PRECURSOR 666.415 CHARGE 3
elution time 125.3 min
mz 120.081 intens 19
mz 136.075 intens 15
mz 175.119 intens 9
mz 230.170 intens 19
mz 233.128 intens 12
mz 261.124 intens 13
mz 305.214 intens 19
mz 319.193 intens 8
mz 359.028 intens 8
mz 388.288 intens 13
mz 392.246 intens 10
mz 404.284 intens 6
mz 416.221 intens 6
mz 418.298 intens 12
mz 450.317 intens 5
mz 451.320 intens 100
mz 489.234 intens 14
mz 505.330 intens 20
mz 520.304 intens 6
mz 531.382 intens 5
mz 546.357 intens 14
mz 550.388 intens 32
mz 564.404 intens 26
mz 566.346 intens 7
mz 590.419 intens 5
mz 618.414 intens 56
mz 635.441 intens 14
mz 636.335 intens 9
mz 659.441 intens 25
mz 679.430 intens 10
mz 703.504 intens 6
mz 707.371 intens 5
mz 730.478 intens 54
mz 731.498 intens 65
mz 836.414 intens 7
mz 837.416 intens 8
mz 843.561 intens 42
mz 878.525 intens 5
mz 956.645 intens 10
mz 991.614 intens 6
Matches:
1) (+304.21)-LGALALIYNEALK(+304.21) - 99%
Mods: a TMTpro tag on the N-terminus and a TMTpro tag on K13 | Matched intensity: 54% | Cleavages seen: 10 of 12 | Residues whose order the peaks leave open: G2-A3, N9-E10
Labelled peaks: y1+ (451.320), y3-NH3+ (618.414), b5+ (730.478), b6+ (843.561), y2+ (564.404), b4+ (659.441), whole tag (305.214), Imm-Y (136.075), y3+ (635.441), b3+ (546.357), b1+ (418.298), b7+ (956.645), y5+ (878.525)

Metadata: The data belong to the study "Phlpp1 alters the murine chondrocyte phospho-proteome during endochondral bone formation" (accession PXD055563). The sample comes from Mus musculus. Recorded for this sample: material: chondrocytes; extract: total protein (unenriched); fraction: 03. Enzymatic digestion was performed using trypsin. Data acquired on Orbitrap Fusion Lumos.